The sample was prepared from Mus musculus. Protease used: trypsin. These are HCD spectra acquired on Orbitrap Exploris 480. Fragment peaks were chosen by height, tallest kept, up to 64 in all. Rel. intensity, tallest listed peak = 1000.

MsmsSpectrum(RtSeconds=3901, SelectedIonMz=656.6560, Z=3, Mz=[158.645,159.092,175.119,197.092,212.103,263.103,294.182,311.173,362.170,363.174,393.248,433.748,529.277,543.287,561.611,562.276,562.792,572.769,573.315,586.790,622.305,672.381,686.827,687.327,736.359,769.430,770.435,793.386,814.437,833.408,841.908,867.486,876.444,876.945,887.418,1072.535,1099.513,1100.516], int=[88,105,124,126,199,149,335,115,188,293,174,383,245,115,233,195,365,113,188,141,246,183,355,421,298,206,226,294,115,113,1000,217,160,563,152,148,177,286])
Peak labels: {"159.092": "Imm-W", "175.119": "y1", "311.173": "int. PNV", "529.277": "y10(2+)", "561.611": "y16(3+)", "586.790": "y11(2+)", "622.305": "y12(2+)", "686.827": "y13(2+)", "687.327": "y13(2+) isotope", "736.359": "y14(2+)", "793.386": "y15(2+)", "841.908": "y16(2+)"}
First choice: VWPNVEADGSEPTRTPGR
Probability: 0.90
Elemental formula: C84H130N26O29
Calculated monoisotopic mass: 1966.9497 Da
Precursor error: -1.8 ppm
Taxon: Mus musculus
Observed mass: 1966.946 Da
Residues the ladder does not order: V1-W2, G9-G17